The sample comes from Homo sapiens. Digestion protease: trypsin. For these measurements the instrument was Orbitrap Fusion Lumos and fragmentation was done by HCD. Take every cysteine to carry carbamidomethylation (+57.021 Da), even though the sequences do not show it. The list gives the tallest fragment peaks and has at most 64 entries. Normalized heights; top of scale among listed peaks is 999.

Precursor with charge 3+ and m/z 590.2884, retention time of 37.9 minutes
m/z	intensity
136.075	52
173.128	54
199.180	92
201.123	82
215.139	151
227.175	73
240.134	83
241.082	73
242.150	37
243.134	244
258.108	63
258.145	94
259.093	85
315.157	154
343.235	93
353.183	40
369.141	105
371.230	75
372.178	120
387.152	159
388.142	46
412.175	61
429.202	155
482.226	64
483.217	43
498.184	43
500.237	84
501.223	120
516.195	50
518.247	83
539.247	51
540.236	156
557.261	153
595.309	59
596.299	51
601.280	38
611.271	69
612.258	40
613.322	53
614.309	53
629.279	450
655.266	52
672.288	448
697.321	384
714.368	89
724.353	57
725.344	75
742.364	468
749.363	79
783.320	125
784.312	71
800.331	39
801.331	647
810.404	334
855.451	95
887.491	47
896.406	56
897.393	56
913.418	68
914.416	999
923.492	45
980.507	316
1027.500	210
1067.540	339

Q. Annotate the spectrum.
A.
mz,ion
315.157,y2
429.202,y3
557.261,y4
672.288,y5
801.331,y6
914.416,y7
1027.500,y8
243.134,b2
372.178,b3
501.223,b4
629.279,b5
742.364,b6
855.451,b7
412.175,y3-NH3
539.247,y4-H2O
540.236,y4-NH3
655.266,y5-NH3
783.320,y6-H2O
784.312,y6-NH3
896.406,y7-H2O
897.393,y7-NH3
611.271,b5-H2O
612.258,b5-NH3
724.353,b6-H2O
725.344,b6-NH3
215.139,a2
714.368,a6
199.180,internal-II-CO
227.175,internal-II
241.082,internal-EE-H2O
242.150,internal-QI
258.108,internal-EQ
259.093,internal-EE
369.141,internal-EEQ-H2O
387.152,internal-EEQ
500.237,internal-EEQI
516.195,internal-EEEQ

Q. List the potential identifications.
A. LEEEQIILEDQNCK(+8.01) [confident]